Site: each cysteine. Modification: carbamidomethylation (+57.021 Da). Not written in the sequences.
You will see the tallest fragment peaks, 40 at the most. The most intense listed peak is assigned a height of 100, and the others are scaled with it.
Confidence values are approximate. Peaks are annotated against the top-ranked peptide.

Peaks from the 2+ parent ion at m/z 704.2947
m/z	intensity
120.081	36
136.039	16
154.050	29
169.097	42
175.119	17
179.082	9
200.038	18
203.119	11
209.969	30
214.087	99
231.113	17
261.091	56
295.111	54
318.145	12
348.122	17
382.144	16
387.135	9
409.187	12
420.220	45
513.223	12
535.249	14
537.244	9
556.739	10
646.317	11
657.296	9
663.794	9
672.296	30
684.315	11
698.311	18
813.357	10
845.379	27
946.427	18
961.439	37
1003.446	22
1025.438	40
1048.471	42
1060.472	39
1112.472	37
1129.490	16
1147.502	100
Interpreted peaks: 120.081 is immonium F | 175.119 is y1 | 261.091 is b2 | 348.122 is b3 | 387.135 is b4-H2O | 420.220 is y4 | 535.249 is y5 | 672.296 is precursor-CH4SO^2 | 698.311 is y6 | 845.379 is y7 | 946.427 is y8 | 1003.446 is y9 | 1060.472 is y10 | 1129.490 is y11-H2O | 1147.502 is y11
Top candidate: (+26)-SM(ox)SGGTFYDSGTR - moderate
Neutral mass: 1406.575 Da

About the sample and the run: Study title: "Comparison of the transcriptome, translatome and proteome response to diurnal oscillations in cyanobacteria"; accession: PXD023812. The specimen is from Synechocystis sp. PCC 6803 substr. GT-I. Sample details: strain: PCC 6803 substrain GT-I; material: cells; medium: BG-11; setting: turbidostat photobioreactor, artificial day-night light regime, 7% CO2. The sample was digested using trypsin. The instrument was Q Exactive HF, and the fragmentation method was HCD.